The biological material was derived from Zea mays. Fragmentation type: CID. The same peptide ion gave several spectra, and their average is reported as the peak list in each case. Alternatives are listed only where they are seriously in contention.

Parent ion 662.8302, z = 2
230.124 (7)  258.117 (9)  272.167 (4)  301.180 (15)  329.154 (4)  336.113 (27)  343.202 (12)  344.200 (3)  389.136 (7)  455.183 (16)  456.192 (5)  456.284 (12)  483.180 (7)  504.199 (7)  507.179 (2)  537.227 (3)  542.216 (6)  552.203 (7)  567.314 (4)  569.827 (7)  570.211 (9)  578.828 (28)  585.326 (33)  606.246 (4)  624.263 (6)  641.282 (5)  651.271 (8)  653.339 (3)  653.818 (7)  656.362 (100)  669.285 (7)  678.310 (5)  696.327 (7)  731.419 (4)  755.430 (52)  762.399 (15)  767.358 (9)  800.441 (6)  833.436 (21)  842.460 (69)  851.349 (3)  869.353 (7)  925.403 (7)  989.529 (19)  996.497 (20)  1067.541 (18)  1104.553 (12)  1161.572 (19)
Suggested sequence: YGDFSVAEIAPR - 99%
Backbone bonds with an ion: 10 of 11
Annotation: y2 = 272.167; b3 = 336.113; y3 = 343.202; y3 M+1 = 344.200; a4 = 455.183; a4 M+1 = 456.192; y4 = 456.284; b4 = 483.180; a5 = 542.216; b5-18 = 552.203; y5-18 = 567.314; b5 = 570.211; y5 = 585.326; b6-18 = 651.271; parent-18^2+ = 653.818; y6 = 656.362; y7 = 755.430; y8 = 842.460; b8-18 = 851.349; b8 = 869.353; y9 = 989.529; y10 = 1104.553; y11 = 1161.572